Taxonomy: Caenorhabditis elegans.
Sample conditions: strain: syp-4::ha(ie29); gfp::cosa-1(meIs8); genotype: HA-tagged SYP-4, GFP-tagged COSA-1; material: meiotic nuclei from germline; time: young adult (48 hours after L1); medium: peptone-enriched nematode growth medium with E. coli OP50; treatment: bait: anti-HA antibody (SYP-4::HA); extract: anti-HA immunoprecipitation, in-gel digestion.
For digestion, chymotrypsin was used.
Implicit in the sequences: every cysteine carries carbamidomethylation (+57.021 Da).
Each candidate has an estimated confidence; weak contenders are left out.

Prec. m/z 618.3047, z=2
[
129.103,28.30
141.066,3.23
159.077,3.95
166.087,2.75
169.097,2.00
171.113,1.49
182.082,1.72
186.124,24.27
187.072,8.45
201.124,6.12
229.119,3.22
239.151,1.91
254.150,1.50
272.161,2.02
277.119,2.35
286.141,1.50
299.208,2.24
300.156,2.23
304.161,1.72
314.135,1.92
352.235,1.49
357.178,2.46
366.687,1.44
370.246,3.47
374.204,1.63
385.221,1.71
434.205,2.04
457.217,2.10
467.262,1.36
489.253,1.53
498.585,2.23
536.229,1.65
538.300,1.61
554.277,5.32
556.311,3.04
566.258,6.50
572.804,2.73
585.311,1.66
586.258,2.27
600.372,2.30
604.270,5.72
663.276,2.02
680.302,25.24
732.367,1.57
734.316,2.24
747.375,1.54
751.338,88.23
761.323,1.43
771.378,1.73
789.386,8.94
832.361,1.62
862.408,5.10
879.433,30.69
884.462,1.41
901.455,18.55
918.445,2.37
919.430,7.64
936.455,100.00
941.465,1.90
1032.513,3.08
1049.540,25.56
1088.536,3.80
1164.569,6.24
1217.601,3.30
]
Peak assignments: y1+ at 166.087 | y4+ at 566.258 | y5+ at 680.302 | y6+ at 751.338 | y7+ at 879.433 | y8+ at 936.455 | y9+ at 1049.540 | y10+ at 1164.569 | b2+ at 187.072 | b3+ at 300.156 | b4+ at 357.178 | b6+ at 556.311 | y2-H2O+ at 277.119 | y3-NH3+ at 434.205 | y5-NH3+ at 663.276 | y6-NH3+ at 734.316 | y7-NH3+ at 862.408 | y8-H2O+ at 918.445 | y8-NH3+ at 919.430 | y9-NH3+ at 1032.513 | b5-H2O+ at 467.262 | b6-H2O+ at 538.300 | a2+ at 159.077 | a3+ at 272.161 | IG internal at 171.113 | GK internal at 186.124 | DI-CO internal at 201.124 | DI internal at 229.119 | DIG internal at 286.141 | IGK internal at 299.208 | IGKA internal at 370.246 | ANDR internal at 457.217
Peptide call: ADIGKANDREF (confidence 0.99)
Modified residues: none; Chemical formula: C52H82N16O19; Mass error: +0.5 ppm; Matched intensity: 76%; Cleavages seen: 8 of 10; Measured neutral mass: 1234.595 Da